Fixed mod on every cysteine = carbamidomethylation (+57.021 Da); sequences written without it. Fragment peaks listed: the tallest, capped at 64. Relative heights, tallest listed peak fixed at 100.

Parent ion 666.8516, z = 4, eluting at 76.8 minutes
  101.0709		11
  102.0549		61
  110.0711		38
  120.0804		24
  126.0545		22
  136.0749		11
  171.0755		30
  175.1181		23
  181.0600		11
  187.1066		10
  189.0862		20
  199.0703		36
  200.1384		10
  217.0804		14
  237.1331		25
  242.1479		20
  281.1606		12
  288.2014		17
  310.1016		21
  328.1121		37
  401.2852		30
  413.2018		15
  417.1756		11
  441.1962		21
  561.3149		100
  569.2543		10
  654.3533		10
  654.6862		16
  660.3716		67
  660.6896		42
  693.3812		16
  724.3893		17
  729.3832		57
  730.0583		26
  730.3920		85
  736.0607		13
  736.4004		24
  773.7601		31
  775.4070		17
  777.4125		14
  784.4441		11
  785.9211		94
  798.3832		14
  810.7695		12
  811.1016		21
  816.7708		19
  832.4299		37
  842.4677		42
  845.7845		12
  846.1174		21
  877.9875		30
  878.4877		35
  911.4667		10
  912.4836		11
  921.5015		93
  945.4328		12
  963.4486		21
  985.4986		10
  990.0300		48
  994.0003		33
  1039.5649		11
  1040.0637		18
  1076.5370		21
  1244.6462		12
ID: ESELQVHSALLGRPAPFGDVCLLR
Confidence in the match: 99%
PTMs: only the fixed ones
Chemical formula: C117H190N34O35S
Monoisotopic mass: 2663.3854 Da
Error: -3.0 ppm
Matched intensity: 70%
Bond coverage: 18 of 23
Organism: Homo sapiens
Precursor neutral mass: 2663.377 Da
Identified fragments: 561.3149: y4; 785.9211: y14²⁺; 921.5015: y17²⁺; 102.0549: a1; 729.3832: y13²⁺; 990.0300: y18²⁺; 842.4677: y15²⁺; 110.0711: immonium H; 832.4299: y7; 328.1121: b3-H2O; 199.0703: b2-H2O; 878.4877: y16²⁺ iso1; 994.0003: b19-H2O²⁺; 773.7601: y21³⁺; 877.9875: y16²⁺; 401.2852: y3; 237.1331: internal VH; 736.4004: y20³⁺ iso1; 120.0804: immonium F; 175.1181: y1; 441.1962: b4-H2O; 963.4486: b9-H2O; 846.1174: y23³⁺ iso1; 242.1479: internal LQ; 189.0862: a2; 816.7708: y22³⁺; 1040.0637: y19²⁺ iso1; 775.4070: y6; 288.2014: y2; 693.3812: y19³⁺; 217.0804: b2; 777.4125: y14-NH3²⁺; 736.0607: y20³⁺; 281.1606: y4²⁺; 845.7845: y23³⁺; 1244.6462: y11; 101.0709: immonium Q; 1039.5649: y19²⁺; 417.1756: internal PFGD; 569.2543: b5-H2O

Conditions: Species: Homo sapiens. The digest was prepared with trypsin. Fragmentation was carried out by HCD.